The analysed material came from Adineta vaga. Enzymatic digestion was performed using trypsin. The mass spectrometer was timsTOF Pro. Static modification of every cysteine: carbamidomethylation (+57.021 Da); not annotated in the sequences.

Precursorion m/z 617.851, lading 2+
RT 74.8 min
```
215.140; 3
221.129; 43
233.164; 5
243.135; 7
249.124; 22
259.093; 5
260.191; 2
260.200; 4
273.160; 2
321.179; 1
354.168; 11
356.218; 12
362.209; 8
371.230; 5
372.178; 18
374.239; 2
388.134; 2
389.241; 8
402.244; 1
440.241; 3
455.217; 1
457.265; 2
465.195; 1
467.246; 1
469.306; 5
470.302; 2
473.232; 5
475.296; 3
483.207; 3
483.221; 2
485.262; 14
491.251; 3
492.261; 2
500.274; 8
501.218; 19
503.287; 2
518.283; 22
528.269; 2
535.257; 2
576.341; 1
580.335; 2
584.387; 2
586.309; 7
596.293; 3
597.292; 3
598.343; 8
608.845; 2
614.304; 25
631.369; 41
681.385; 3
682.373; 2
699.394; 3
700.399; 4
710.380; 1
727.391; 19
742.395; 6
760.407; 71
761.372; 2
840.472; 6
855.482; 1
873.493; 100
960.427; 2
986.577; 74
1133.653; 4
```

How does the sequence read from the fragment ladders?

The precursor, m/z 617.851 with charge state 2+, has neutral mass 1233.687 Da.

Series: y; read from: C-terminus; start: water plus a proton (19.018):
y2 260.200: +241.182 = a gap, perhaps K + L/I
y3 389.241: +129.041 = E
y4 518.283: +129.042 = E
y5 631.369: +113.086 = L/I
y6 760.407: +129.038 = E
y7 873.493: +113.086 = L/I
y8 986.577: +113.084 = L/I
y9 1133.653: +147.076 = F
Step from the last y ion to MH+: 101.04 = T

b ions: N-terminus first, starting mass one proton (1.007):
b2 249.124: +248.117 = a gap, perhaps F + T
b3 362.209: +113.085 = L/I
b4 475.296: +113.087 = L/I

Partial sequence: TFLLELEE{241.182}. Each L may be isoleucine.

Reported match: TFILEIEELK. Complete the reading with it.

The gap of 241.182 is LK, calculated 241.179.
Total: 1233.686 Da calculated, 1233.687 Da from the precursor.

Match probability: 99%
Identified fragments: 873.493 is y7+, 986.577 is y8+, 760.407 is y6+, 221.129 is a2+, 631.369 is y5+, 249.124 is b2+, 518.283 is y4+, 501.218 is int. EIEE, 372.178 is int. EIE, 485.262 is int. LEIE, 356.218 is int. ILE, 354.168 is int. EIE-H2O, 500.274 is y4-H2O+, 389.241 is y3+, 362.209 is b3+, 243.135 is int. LE, 742.395 is y6-H2O+, 259.093 is int. EE, 469.306 is int. ILEI, 371.230 is y3-H2O+, 260.200 is y2+, 1133.653 is y9+, 215.140 is int. LE-CO, 475.296 is b4+, 608.845 is precursor-H2O++, 503.287 is int. FILE, 855.482 is y7-H2O+